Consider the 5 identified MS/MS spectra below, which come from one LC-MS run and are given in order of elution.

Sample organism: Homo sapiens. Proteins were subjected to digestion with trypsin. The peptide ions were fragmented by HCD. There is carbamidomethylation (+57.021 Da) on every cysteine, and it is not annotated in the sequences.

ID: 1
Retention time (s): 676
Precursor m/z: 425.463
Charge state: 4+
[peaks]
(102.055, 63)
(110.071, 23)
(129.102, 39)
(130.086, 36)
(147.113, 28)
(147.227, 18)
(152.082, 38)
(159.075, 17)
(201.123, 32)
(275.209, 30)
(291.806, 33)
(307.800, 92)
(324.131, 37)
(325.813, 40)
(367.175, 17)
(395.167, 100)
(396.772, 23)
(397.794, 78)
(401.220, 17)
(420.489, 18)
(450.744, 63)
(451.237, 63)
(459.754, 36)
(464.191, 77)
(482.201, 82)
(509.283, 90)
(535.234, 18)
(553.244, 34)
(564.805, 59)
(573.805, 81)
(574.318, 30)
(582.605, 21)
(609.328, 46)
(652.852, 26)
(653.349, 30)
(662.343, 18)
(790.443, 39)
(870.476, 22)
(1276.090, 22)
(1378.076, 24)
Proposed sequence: (+42.01)-HSGASAEVQKEEEKK
Confidence: 99%
Calculated monoisotopic mass: 1697.8220 Da
Bonds covered: 10 of 14
Protein match: DnaJ homolog subfamily C member 7 (DNAJC7, Q99615)
Measured neutral mass: 1697.823 Da
Explained peaks: 147.113 [y1]; 275.209 [y2]; 662.343 [y5]; 790.443 [y6]; 459.754 [y7²⁺]; 509.283 [y8²⁺]; 573.805 [y9²⁺]; 609.328 [y10²⁺]; 324.131 [b3]; 395.167 [b4]; 482.201 [b5]; 553.244 [b6]; 129.102 [y1-H2O]; 130.086 [y1-NH3]; 450.744 [y7-H2O²⁺]; 451.237 [y7-NH3²⁺]; 564.805 [y9-H2O²⁺]; 464.191 [b5-H2O]; 535.234 [b6-H2O]; 152.082 [a1]; 367.175 [a4]; 159.075 [AS internal]; 102.055 [imm(E)]; 110.071 [imm(H)]

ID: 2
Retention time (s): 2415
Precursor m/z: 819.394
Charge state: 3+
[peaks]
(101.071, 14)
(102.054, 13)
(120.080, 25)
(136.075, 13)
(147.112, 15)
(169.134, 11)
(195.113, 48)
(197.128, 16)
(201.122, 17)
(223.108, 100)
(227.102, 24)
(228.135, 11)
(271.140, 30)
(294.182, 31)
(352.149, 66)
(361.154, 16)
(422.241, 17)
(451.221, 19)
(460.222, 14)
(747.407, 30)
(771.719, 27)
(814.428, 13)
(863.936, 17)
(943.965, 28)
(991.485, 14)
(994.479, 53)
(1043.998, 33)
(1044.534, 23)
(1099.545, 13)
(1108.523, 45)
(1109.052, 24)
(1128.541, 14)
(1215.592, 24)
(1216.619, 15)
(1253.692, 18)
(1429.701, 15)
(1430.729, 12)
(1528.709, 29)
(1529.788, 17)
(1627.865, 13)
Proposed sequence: (+42.01)-TPEVTCVVVDVSHEDPEVQFK
Confidence: 99%
Calculated monoisotopic mass: 2455.1577 Da
Bonds covered: 12 of 20
Protein match: Immunoglobulin heavy constant gamma 3 (IGHG3, P01860)
Measured neutral mass: 2455.160 Da
Explained peaks: 147.112 [y1]; 294.182 [y2]; 422.241 [y3]; 747.407 [y6]; 991.485 [y8]; 1128.541 [y9]; 1528.709 [y13]; 863.936 [y15²⁺]; 943.965 [y16²⁺]; 994.479 [y17²⁺]; 1043.998 [y18²⁺]; 1108.523 [y19²⁺]; 1099.545 [y19-H2O²⁺]; 223.108 [b2-H2O]; 352.149 [b3-H2O]; 451.221 [b4-H2O]; 201.122 [VT internal]; 227.102 [PE internal]; 228.135 [VQ internal]; 361.154 [VTC internal]; 460.222 [VTCV internal]; 101.071 [imm(Q)]; 102.054 [imm(E)]; 120.080 [imm(F)]

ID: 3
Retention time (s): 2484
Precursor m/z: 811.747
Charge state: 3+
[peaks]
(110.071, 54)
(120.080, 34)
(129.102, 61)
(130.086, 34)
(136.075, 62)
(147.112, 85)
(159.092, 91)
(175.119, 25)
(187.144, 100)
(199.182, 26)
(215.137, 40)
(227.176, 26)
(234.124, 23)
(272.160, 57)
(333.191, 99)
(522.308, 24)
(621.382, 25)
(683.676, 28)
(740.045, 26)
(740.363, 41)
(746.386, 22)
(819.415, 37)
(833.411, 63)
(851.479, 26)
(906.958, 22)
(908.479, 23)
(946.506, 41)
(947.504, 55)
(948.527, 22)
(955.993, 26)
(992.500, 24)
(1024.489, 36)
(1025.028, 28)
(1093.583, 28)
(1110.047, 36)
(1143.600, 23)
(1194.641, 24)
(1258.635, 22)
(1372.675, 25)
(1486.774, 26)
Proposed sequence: TIGLHVTEYEDNLKNSWVWK via the M+1 peak
Confidence: 90%
Calculated monoisotopic mass: 2431.2172 Da
Bonds covered: 10 of 19
Protein match: Electron transfer flavoprotein-ubiquinone oxidoreductase, mitochondrial (ETFDH, Q16134)
Measured neutral mass: 2432.219 Da (M+1 peak)
Explained peaks: 147.112 [y1]; 333.191 [y2]; 819.415 [y6]; 947.504 [y7]; 1024.489 [y16²⁺]; 215.137 [b2]; 272.160 [b3]; 522.308 [b5]; 621.382 [b6]; 851.479 [b8]; 129.102 [y1-H2O]; 130.086 [y1-NH3]; 187.144 [a2]; 110.071 [imm(H)]; 136.075 [imm(Y)]; 159.092 [imm(W)]

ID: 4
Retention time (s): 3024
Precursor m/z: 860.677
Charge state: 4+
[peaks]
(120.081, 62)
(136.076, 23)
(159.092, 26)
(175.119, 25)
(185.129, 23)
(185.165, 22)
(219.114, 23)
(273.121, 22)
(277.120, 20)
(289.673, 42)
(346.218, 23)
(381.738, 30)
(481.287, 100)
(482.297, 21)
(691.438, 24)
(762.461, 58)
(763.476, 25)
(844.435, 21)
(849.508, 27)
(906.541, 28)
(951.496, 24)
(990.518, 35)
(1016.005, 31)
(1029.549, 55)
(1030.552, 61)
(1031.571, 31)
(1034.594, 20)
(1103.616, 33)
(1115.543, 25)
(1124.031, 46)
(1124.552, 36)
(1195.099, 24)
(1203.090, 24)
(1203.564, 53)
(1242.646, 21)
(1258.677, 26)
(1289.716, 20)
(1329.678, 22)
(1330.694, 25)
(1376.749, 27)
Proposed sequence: RPLNPLASGQGTSEENTFYSWLEGLCVEKR via the M+1 peak
Confidence: 90%
Calculated monoisotopic mass: 3437.6674 Da
Bonds covered: 11 of 29
Protein match: ERO1-like protein alpha (ERO1A, Q96HE7)
Measured neutral mass: 3438.679 Da (M+1 peak)
Explained peaks: 175.119 [y1]; 990.518 [y8]; 1103.616 [y9]; 1016.005 [y16²⁺]; 1124.031 [y18²⁺]; 1203.090 [y20²⁺]; 481.287 [b4]; 289.673 [b5²⁺]; 691.438 [b6]; 346.218 [b6²⁺]; 762.461 [b7]; 381.738 [b7²⁺]; 849.508 [b8]; 1034.594 [b10]; 844.435 [y7-NH3]; 185.129 [LA internal]; 273.121 [SGQ internal]; 120.081 [imm(F)]; 136.076 [imm(Y)]; 159.092 [imm(W)]

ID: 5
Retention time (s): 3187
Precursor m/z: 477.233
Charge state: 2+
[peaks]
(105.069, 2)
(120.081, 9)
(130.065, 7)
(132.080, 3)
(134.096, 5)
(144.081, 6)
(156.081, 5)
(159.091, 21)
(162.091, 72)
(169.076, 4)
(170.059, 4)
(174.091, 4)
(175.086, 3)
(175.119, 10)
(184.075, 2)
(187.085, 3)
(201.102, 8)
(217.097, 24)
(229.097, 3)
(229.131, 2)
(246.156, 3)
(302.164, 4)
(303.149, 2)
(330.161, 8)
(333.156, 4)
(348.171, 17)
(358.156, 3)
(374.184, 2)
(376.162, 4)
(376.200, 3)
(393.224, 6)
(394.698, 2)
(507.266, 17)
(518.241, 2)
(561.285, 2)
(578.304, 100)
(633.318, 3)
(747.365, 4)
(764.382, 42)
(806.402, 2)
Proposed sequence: (+42.01)-FWANFAR
Confidence: 99%
Calculated monoisotopic mass: 952.4555 Da
Bonds covered: 6 of 6
Protein match: Liver carboxylesterase 1 (CES1, P23141)
Measured neutral mass: 952.451 Da
Explained peaks: 175.119 [y1]; 246.156 [y2]; 393.224 [y3]; 507.266 [y4]; 578.304 [y5]; 764.382 [y6]; 376.162 [b2]; 229.131 [y2-NH3]; 376.200 [y3-NH3]; 374.184 [y6-NH3²⁺]; 358.156 [b2-H2O]; 162.091 [a1]; 348.171 [a2]; 333.156 [ANF internal]; 120.081 [imm(F)]; 159.091 [imm(W)]